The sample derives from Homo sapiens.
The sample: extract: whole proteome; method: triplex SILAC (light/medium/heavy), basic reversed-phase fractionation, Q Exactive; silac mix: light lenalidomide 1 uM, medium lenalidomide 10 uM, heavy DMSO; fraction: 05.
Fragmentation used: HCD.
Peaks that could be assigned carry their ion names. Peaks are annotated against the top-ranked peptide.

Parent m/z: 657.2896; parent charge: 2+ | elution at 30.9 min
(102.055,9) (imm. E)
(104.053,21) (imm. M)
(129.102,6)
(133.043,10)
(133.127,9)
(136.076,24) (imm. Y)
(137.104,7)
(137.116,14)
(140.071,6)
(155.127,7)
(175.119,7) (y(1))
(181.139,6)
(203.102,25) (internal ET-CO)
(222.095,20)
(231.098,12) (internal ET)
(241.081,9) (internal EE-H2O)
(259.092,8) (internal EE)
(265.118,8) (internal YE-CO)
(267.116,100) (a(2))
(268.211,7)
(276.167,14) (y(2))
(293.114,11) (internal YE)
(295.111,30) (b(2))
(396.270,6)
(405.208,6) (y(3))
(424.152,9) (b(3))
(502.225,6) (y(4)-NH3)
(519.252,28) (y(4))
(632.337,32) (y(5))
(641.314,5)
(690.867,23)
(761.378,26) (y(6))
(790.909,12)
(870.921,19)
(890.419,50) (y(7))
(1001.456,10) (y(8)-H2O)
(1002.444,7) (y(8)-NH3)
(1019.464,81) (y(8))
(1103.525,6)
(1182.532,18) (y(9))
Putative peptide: MYEEEINETR - firm, 99%
PTMs: none; Monoisotopic mass: 1312.5605 Da; Mass error: +3.1 ppm; Share of listed intensity explained: 77%; Backbone bonds with an ion: 9 of 9